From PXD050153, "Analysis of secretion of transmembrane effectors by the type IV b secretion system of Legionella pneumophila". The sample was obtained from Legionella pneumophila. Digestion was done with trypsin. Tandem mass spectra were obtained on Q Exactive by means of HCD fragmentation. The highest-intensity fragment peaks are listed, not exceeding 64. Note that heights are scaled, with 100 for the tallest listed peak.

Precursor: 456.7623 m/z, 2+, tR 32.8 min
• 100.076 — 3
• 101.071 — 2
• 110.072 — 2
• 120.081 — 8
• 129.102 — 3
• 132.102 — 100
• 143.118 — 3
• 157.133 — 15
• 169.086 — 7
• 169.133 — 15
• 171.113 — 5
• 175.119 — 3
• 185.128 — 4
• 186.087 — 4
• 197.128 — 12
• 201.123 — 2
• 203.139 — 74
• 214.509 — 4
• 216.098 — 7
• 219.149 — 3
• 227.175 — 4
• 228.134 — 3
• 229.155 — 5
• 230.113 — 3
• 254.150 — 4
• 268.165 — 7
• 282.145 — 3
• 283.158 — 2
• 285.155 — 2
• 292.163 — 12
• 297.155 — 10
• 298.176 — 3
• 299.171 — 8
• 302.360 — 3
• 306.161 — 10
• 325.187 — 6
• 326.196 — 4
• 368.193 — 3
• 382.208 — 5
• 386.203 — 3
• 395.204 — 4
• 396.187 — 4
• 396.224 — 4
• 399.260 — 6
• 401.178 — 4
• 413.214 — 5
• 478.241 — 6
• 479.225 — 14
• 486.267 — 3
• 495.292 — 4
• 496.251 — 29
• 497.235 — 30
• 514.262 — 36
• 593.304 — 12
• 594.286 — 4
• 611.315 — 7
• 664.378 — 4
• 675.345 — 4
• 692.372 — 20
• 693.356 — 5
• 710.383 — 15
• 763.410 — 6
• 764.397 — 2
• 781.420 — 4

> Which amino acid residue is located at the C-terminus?
Leucine or isoleucine, written L/I.

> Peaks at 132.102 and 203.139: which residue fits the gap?
Subtraction gives 71.037, which matches the residue mass of alanine (A) (71.037).

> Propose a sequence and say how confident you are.
QGINTPVAL
Assignment confidence: 99%

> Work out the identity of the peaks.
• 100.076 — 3 ?
• 101.071 — 2 a1
• 110.072 — 2 ?
• 120.081 — 8 ?
• 129.102 — 3 ?
• 132.102 — 100 y1
• 143.118 — 3 int(GI-CO)
• 157.133 — 15 ?
• 169.086 — 7 ?
• 169.133 — 15 int(PV-CO)
• 171.113 — 5 int(GI)
• 175.119 — 3 ?
• 185.128 — 4 y2-H2O
• 186.087 — 4 b2
• 197.128 — 12 int(PV)
• 201.123 — 2 ?
• 203.139 — 74 y2
• 214.509 — 4 ?
• 216.098 — 7 int(NT)
• 219.149 — 3 ?
• 227.175 — 4 ?
• 228.134 — 3 int(IN)
• 229.155 — 5 ?
• 230.113 — 3 ?
• 254.150 — 4 ?
• 268.165 — 7 int(PVA)
• 282.145 — 3 b3-NH3
• 283.158 — 2 ?
• 285.155 — 2 int(GIN)
• 292.163 — 12 ?
• 297.155 — 10 ?
• 298.176 — 3 int(TPV)
• 299.171 — 8 b3
• 302.360 — 3 ?
• 306.161 — 10 ?
• 325.187 — 6 ?
• 326.196 — 4 ?
• 368.193 — 3 ?
• 382.208 — 5 ?
• 386.203 — 3 int(GINT)
• 395.204 — 4 b4-H2O
• 396.187 — 4 b4-NH3
• 396.224 — 4 ?
• 399.260 — 6 y4
• 401.178 — 4 ?
• 413.214 — 5 b4
• 478.241 — 6 ?
• 479.225 — 14 ?
• 486.267 — 3 a5
• 495.292 — 4 ?
• 496.251 — 29 b5-H2O
• 497.235 — 30 b5-NH3
• 514.262 — 36 b5
• 593.304 — 12 b6-H2O
• 594.286 — 4 b6-NH3
• 611.315 — 7 b6
• 664.378 — 4 ?
• 675.345 — 4 ?
• 692.372 — 20 b7-H2O
• 693.356 — 5 b7-NH3
• 710.383 — 15 b7
• 763.410 — 6 b8-H2O
• 764.397 — 2 b8-NH3
• 781.420 — 4 b8

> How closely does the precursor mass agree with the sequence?
Error +2.6 ppm vs. calculated m/z 456.7611.

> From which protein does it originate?
Uncharacterized protein (JBJ86_15540, A0AAN5T2N2), residues 190 to 198 (shared; other genes: 1).